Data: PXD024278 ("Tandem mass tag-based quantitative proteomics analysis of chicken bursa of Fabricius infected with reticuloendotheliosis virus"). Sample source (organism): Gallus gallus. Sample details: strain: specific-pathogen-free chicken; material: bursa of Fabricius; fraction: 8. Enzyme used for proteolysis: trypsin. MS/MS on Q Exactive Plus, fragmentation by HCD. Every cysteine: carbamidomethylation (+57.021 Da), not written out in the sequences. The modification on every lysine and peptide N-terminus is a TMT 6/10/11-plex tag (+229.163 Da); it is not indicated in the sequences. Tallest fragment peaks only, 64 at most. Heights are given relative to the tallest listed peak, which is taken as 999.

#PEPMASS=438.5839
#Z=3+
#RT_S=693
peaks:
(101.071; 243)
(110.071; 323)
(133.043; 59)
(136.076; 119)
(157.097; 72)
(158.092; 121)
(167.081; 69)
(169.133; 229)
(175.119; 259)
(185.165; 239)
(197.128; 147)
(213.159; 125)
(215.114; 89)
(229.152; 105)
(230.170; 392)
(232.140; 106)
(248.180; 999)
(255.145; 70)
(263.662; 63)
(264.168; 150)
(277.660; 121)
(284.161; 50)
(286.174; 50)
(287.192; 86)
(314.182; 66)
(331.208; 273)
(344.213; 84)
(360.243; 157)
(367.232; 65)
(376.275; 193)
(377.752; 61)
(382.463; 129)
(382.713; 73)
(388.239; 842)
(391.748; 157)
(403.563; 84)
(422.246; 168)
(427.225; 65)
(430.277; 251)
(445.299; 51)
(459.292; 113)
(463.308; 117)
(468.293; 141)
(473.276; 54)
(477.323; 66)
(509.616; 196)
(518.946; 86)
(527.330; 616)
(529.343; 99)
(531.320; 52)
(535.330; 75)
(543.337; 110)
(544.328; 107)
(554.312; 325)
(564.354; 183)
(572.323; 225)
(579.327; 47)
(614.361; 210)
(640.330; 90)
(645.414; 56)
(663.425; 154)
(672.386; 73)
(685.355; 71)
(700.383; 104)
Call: GTPSQSPVVGR
Est. probability: 0.99
Formula: C53[13C]4H97N16[15N]O18
Theoretical neutral mass: 1312.7302 Da
Mass error: -0.3 ppm
Explained intensity: 46%
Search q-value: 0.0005
Protein: Arf-GAP domain and FG repeat-containing protein 1 (AGFG1, A0A1D5P882)
Order not fixed by the main ion series: P3-S4
What each peak is: 101.071: imm Q, 158.092: y1-NH3+, 175.119: y1+, 215.114: y2-NH3+, 230.170: tag ion, 232.140: y2+, 264.168: y5++, 284.161: internal SPV, 287.192: b1+, 314.182: y3-NH3+, 331.208: y3+, 360.243: a2+, 388.239: b2+, 430.277: y4+, 527.330: y5+, 544.328: a4+, 554.312: b4-H2O+, 572.323: b4+, 614.361: y6+, 672.386: a5+, 700.383: b5+